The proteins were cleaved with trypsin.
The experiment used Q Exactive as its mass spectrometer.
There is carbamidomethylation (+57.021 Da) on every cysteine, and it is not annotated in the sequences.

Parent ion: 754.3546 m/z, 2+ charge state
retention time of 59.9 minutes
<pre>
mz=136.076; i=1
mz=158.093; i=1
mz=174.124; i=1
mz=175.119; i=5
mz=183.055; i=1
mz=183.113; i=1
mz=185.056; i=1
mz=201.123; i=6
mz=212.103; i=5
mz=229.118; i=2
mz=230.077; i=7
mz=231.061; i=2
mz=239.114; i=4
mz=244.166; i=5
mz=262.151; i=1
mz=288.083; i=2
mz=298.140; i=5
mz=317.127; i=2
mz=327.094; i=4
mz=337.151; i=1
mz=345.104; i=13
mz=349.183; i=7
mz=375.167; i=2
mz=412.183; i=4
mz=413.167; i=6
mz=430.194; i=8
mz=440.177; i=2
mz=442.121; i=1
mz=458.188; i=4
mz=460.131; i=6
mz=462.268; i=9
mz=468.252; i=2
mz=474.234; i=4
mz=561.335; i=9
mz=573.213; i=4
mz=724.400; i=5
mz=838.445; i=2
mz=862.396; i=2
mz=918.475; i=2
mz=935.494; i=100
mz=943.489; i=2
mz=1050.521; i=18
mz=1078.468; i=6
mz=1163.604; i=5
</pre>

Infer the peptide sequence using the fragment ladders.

A precursor at m/z 754.3546 with charge 2+ means a neutral mass of 1506.695 Da.

y series, read from the C-terminus, beginning at water plus a proton (19.018):
y1 175.119: +156.101 = R
y2 262.151: +87.032 = S
y3 349.183: +87.032 = S
y4 462.268: +113.085 = L/I
y5 561.335: +99.067 = V
y6 724.400: +163.065 = Y
y7 838.445: +114.045 = N
y8 935.494: +97.049 = P
y9 1050.521: +115.027 = D
y10 1163.604: +113.083 = L/I
Final y -> MH+: 344.10 = residues left unassigned

b series, reading in from the N-terminus, initial value a proton (1.007):
b? 230.077: +229.070 = perhaps D + N (order unknown)
b? 345.104: +115.027 = D
b? 458.188: +113.084 = L/I
b? 573.213: +115.025 = D

So far the sequence reads <gap 229.070>DLDPNYVLSSR, with masses in place of the unread parts. L = Leu or Ile.

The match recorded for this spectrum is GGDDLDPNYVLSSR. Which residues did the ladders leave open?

- GGD: calculated 229.070, observed 229.070
Whole peptide: calculated 1506.695 Da, measured 1506.695.

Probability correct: 0.99
What each peak is: Y immonium at 136.076 | y1-NH3 at 158.093 | y1 at 175.119 | internal LS-H2O at 183.113 | internal LS at 201.123 | internal PN at 212.103 | internal DL at 229.118 | b3 at 230.077 | internal DD at 231.061 | y2 at 262.151 | internal GDD at 288.083 | b4-H2O at 327.094 | b4 at 345.104 | y3 at 349.183 | internal PNY at 375.167 | a5 at 430.194 | b5-H2O at 440.177 | b5 at 458.188 | y4 at 462.268 | y8^2+ at 468.252 | internal PNYV at 474.234 | y5 at 561.335 | b6 at 573.213 | y6 at 724.400 | y7 at 838.445 | y8-NH3 at 918.475 | y8 at 935.494 | y9 at 1050.521 | y10 at 1163.604